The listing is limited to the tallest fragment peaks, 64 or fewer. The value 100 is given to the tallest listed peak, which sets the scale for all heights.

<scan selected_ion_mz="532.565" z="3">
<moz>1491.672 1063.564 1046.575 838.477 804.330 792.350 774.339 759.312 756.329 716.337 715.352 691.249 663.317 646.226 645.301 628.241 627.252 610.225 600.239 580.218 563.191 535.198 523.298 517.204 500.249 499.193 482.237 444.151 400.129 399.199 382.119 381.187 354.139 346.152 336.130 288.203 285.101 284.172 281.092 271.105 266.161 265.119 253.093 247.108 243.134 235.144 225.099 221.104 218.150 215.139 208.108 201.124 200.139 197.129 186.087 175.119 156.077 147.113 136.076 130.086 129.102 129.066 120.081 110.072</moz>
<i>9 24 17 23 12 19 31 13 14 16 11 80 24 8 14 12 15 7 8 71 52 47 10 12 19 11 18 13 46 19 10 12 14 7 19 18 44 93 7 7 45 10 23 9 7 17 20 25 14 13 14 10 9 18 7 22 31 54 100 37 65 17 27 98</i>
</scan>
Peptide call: M(+15.99)HDYQIEYTN(+0.98)HK (confidence 98%)
Molecular formula: C69H98N18O24S | Theoretical neutral mass: 1594.6722 Da | Share of listed intensity explained: 70% | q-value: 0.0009 | Measured neutral mass: 1594.673 Da
What each peak is: 110.072 immonium H | 129.102 y_1-H2O | 130.086 y_1-NH3 | 136.076 immonium Y | 147.113 y_1 | 215.139 internal-IE-CO | 221.104 b_2-CH4SO | 225.099 internal-HD-CO | 243.134 internal-IE | 247.108 internal-YT-H2O | 253.093 internal-HD | 265.119 internal-YT | 266.161 y_2-H2O | 284.172 y_2 | 285.101 b_2 | 336.130 b_3-CH4SO | 354.139 internal-TN(+0.98)H | 381.187 y_3-H2O | 382.119 b_3-H2O | 399.199 y_3 | 400.129 b_3 | 482.237 y_4-H2O | 499.193 b_4-CH4SO | 500.249 y_4 | 517.204 internal-YTN(+0.98)H | 535.198 a_4 | 563.191 b_4 | 627.252 b_5-CH4SO | 645.301 y_5-H2O | 663.317 y_5 | 691.249 b_5 | 774.339 y_6-H2O | 792.350 y_6 | 804.330 b_6

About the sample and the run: Species in the dataset: Spodoptera frugiperda and Trichoplusia ni. Sample conditions: strain: Sf21; material: cells; extract: tryptic peptides, high pH reversed-phase prefractionated; method: MaxQuant Andromeda peak list, HCD FTMS. Protein cleavage by trypsin. Fragments with a clear isotope pattern were recalculated as singly charged ions.